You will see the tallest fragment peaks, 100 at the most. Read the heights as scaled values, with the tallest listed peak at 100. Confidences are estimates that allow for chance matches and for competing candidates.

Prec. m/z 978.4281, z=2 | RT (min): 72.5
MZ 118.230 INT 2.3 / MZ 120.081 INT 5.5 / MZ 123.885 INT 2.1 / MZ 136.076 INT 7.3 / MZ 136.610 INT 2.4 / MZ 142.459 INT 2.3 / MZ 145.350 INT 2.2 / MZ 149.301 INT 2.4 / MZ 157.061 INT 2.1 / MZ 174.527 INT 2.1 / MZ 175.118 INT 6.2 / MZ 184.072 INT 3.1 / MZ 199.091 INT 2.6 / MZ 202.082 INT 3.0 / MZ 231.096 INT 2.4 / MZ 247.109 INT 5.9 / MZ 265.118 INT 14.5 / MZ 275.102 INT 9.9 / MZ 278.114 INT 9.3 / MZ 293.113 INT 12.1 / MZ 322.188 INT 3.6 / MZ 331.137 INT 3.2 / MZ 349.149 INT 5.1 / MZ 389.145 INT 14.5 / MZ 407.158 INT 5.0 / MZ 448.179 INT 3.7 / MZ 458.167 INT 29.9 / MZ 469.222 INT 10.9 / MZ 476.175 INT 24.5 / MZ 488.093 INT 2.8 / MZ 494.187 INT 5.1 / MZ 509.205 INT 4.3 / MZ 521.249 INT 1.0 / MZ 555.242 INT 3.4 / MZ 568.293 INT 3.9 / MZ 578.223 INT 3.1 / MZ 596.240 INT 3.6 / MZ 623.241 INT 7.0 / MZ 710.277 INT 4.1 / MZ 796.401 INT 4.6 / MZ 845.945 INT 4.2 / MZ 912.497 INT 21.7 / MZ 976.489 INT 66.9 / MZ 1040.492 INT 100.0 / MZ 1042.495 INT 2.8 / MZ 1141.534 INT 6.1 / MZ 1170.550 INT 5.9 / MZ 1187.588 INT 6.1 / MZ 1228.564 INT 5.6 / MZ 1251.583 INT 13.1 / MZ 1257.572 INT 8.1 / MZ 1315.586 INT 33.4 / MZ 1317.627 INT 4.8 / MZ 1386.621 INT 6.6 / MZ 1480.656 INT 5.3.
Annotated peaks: 175.118 (y1 +R); 322.188 (y2 +F); 469.222 (y3 +M[+15.9949]); 568.293 (y4 +V); 796.401 (y6 +DL); 1040.492 (y8 +PM[+15.9949]); 1141.534 (y9 +T); 1228.564 (y10 +S); 1315.586 (y11 +S); 293.113 (b2 +EY); 407.158 (b3 +N); 494.187 (b4 +S); 976.489 (y8-CH4SO); 275.102 (b2-H2O); 389.145 (b3-H2O); 476.175 (b4-H2O); 623.241 (b5-H2O); 710.277 (b6-H2O); 265.118 (a2); 184.072 (internal NS-H2O); 202.082 (internal NS); 247.109 (internal VM[+15.9949]); 278.114 (internal YN); 331.137 (internal NSF-H2O); 349.149 (internal NSF); 120.081 (immonium F); 136.076 (immonium Y)
Peptide call: EYNSFSSTPM[+15.9949]DLVM[+15.9949]FR (prob. 0.99)
PTMs: oxidation on M10 and oxidation on M14 | Molecular formula: C85H126N20O29S2 | Calculated mass: 1954.8441 Da | Precursor error: -1.3 ppm | Share of listed intensity explained: 71% | Bonds covered: 12 of 15 | From protein: Dynein, axonemal, heavy chain 3, isoform D (Dnah3, Q9VZ77) | Position in protein: 2612-2627 | Order not shown by the fragments: E1-Y2, P9-M10, D11-L12

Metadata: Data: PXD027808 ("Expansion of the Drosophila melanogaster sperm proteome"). This sample is of Drosophila melanogaster origin. Recorded for this sample: strain: w1118; material: sperm from seminal vesicles; time: 7 days old; medium: cornmeal medium. The digest was prepared with trypsin. Measured on Q Exactive.